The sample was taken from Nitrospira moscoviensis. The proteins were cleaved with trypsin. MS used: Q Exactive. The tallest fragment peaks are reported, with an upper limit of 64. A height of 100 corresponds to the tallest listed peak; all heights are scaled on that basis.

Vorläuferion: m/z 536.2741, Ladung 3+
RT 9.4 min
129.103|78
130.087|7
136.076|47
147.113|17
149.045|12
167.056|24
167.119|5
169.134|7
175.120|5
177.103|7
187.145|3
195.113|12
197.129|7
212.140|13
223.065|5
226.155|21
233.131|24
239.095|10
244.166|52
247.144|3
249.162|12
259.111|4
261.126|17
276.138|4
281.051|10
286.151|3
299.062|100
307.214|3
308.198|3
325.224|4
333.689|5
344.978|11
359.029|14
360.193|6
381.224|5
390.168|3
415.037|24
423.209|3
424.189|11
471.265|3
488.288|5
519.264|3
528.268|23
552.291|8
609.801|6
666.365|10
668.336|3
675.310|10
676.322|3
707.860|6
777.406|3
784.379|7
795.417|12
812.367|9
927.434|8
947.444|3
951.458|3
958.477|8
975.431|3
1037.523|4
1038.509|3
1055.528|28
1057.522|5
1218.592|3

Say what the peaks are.
| m/z | ion |
|---|---|
| 129.103 | y1-H2O |
| 130.087 | y1-NH3 |
| 136.076 | imm(Y) |
| 147.113 | y1 |
| 195.113 | b3++ |
| 212.140 | b2-CH4SO |
| 226.155 | y2-H2O |
| 244.166 | y2 |
| 259.111 | b2-NH3 |
| 276.138 | b2 |
| 325.224 | b3-CH4SO |
| 333.689 | y5++ |
| 381.224 | y3 |
| 390.168 | internal PYE |
| 423.209 | internal ERH |
| 424.189 | internal M[+15.9949]LY |
| 488.288 | b4-CH4SO |
| 519.264 | y8-H2O++ |
| 528.268 | y8++ |
| 552.291 | b4 |
| 609.801 | y9++ |
| 666.365 | y5 |
| 675.310 | internal PYEER |
| 777.406 | y6-H2O |
| 795.417 | y6 |
| 812.367 | internal PYEERH |
| 958.477 | y7 |
| 1037.523 | y8-H2O |
| 1038.509 | y8-NH3 |
| 1055.528 | y8 |
| 1218.592 | y9 |

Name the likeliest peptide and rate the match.
KM[+15.9949]LYPYEERHPK
How sure: very strong
Runners-up: -

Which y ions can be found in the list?
y1, y2, y3, y5, y6, y7, y8 and y9.

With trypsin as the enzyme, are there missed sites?
The chain stayed uncut after K1 and R9, which makes 2.

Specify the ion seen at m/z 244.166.
The signal at m/z 244.166 is annotated y2: the last 2 residues (PK), charge 1+.